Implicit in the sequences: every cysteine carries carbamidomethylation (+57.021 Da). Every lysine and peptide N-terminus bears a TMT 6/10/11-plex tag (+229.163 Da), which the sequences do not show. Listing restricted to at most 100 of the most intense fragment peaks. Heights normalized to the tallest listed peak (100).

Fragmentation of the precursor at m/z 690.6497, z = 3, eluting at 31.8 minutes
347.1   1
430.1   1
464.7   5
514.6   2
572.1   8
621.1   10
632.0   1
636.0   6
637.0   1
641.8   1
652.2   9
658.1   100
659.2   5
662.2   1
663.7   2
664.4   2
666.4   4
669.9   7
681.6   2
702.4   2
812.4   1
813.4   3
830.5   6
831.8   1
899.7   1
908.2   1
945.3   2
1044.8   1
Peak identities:
| m/z | ion |
|---|---|
| 572.1 | b8-H3PO4(2+) |
| 621.1 | b8(2+) |
| 636.0 | b9-H3PO4(2+) |
| 658.1 | parent-H3PO4(3+) |
| 702.4 | y6 |
| 830.5 | y7 |
Proposed peptides:
* SERQES(+79.97)VDQPEETAR (70%)
* S(+79.97)ERQESVDQPEETAR (25%)
Source protein: Spectrin beta chain (Sptbn4, Q8VIE5)
Measured neutral mass: 2068.927 Da

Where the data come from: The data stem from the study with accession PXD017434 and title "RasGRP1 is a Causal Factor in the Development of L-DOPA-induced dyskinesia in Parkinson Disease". Taxon: Mus musculus. Conditions of this sample: material: striatum; treatment: L-DOPA; extract: phosphopeptide enrichment (Fe-NTA). Proteolysis: trypsin. Peptides were fragmented with CID and the spectra were recorded on Orbitrap Fusion. Fragment tolerance: 0.5 m/z.